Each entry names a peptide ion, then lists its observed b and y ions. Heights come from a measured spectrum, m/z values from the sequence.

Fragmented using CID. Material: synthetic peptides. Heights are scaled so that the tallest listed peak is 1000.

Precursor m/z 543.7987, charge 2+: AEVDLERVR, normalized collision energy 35
336.711, 1000 "y5++"
443.759, 940 "y7++"
430.288, 220 "y3+"
201.087, 130 "b2+"
912.479, 120 "b8+"
175.119, 90 "y1+"
394.225, 80 "y6++"
508.280, 80 "y8++"
813.410, 80 "b7+"
274.187, 70 "y2+"
415.182, 50 "b4+"
528.266, 50 "b5+"
672.415, 50 "y5+"
559.331, 40 "y4+"
300.155, 30 "b3+"
657.309, 30 "b6+"
787.442, 30 "y6+"
886.510, 20 "y7+"
280.169, 10 "y4++"
456.743, 10 "b8++"

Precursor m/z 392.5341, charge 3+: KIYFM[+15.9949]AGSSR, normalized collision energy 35
350.180, 1000 "b5++"
477.242, 490 "y5+"
406.204, 410 "y4+"
552.318, 260 "b4+"
414.210, 170 "b7++"
385.699, 160 "b6++"
349.183, 150 "y3+"
699.353, 130 "b5+"
312.642, 120 "y6++"
405.250, 60 "b3+"
467.708, 60 "y8++"
239.124, 50 "y5++"
262.151, 40 "y2+"
457.726, 40 "b8++"
524.250, 40 "y9++"
242.186, 30 "b2+"
770.391, 30 "b6+"
175.119, 20 "y1+"
203.606, 20 "y4++"
771.345, 20 "y7+"

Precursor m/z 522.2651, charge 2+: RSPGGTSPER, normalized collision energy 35
444.215, 1000 "y9++"
869.411, 708 "b9+"
643.316, 458 "b7+"
800.390, 417 "y8+"
887.422, 396 "y9+"
175.119, 292 "y1+"
401.214, 208 "y3+"
244.140, 125 "b2+"
488.246, 125 "y4+"
455.236, 83 "b5+"
556.284, 62 "b6+"
646.315, 62 "y6+"
740.369, 62 "b8+"
341.193, 42 "b3+"
703.337, 42 "y7+"
435.209, 21 "b9++"